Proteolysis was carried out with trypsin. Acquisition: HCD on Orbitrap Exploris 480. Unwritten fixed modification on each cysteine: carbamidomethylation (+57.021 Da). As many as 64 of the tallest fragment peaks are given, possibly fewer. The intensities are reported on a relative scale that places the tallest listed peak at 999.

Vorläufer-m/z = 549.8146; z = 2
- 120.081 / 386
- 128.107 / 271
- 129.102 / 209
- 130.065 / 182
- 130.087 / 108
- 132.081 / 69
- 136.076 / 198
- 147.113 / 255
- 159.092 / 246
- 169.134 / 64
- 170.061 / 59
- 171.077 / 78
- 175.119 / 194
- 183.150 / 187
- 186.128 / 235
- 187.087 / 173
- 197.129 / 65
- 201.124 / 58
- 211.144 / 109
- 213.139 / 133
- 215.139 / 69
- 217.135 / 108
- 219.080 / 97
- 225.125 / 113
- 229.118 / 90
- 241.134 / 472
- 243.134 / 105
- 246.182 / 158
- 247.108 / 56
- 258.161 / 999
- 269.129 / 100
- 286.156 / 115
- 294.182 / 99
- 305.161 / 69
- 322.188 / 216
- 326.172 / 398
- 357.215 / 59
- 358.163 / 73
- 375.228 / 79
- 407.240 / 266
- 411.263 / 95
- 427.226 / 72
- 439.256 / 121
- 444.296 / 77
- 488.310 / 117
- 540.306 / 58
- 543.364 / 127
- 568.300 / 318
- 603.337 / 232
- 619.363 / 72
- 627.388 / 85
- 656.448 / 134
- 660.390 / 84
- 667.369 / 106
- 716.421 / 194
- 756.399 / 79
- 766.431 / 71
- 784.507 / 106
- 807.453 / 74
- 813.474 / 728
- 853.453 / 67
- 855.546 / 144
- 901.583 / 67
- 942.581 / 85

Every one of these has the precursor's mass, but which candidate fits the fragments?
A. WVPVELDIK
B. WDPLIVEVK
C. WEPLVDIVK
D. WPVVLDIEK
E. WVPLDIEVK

Option E: WVPLDIEVK.

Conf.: near certain
Assignments: 129.102 (y1-H2O+), 130.087 (y1-NH3+), 147.113 (y1+), 159.092 (imm. W), 246.182 (y2+), 258.161 (a2+), 286.156 (b2+), 326.172 (internal PLD), 357.215 (y3-H2O+), 358.163 (internal DIE), 375.228 (y3+), 407.240 (y7++), 439.256 (internal PLDI), 488.310 (y4+), 568.300 (internal PLDIE), 603.337 (y5+), 667.369 (internal PLDIEV), 716.421 (y6+), 813.474 (y7+), 853.453 (b7+)